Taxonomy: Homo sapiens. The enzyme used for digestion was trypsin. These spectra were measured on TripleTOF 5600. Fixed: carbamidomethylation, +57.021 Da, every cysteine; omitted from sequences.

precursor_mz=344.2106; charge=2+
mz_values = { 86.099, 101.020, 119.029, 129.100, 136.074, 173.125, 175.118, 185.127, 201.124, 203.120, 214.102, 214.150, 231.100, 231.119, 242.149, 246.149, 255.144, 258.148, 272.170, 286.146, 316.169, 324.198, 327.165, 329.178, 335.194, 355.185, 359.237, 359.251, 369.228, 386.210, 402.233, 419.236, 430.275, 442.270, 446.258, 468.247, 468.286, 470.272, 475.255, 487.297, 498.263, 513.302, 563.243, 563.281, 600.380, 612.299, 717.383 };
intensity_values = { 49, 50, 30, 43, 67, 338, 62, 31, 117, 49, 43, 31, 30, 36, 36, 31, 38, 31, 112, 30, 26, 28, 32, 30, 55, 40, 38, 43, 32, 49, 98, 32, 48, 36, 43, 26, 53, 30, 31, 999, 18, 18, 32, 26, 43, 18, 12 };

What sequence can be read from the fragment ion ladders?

Precursor neutral mass is 686.407 Da (m/z 344.2106, charge state 2+).

The y series goes from the C-terminus, and its starting value is water plus a proton (19.018):
y1 175.118: +156.100 = R
y3 359.237: +184.119 = a mass that would fit A + L/I
y4 430.275: +71.038 = A
y5 487.297: +57.022 = G
y6 600.380: +113.083 = L/I
Interval from the last y ion to the full peptide (MH+): 87.03 = S

b ions: N-terminus first, starting mass one proton (1.007):
b2 201.124: +200.117 = a mass that would fit L/I + S, or T + V
b3 258.148: +57.024 = G
b4 329.178: +71.030 = A
b5 442.270: +113.092 = L/I
b6 513.302: +71.032 = A
Interval from the last b ion to the full peptide (MH+ less H2O): 156.10 = R

With a calculated mass of 686.408 Da, SLGALAR is the matched peptide. The steps do not tell L from I, so the letters chosen there are not shown by the ladders.

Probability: 99%
Peak assignments: 175.12 y(1), 359.24 y(3), 430.28 y(4), 487.30 y(5), 600.38 y(6), 201.12 b(2), 258.15 b(3), 329.18 b(4), 442.27 b(5), 513.30 b(6), 470.27 y(5)-NH3, 173.13 a(2), 185.13 internal AL, 242.15 internal LGA, 86.10 imm L/I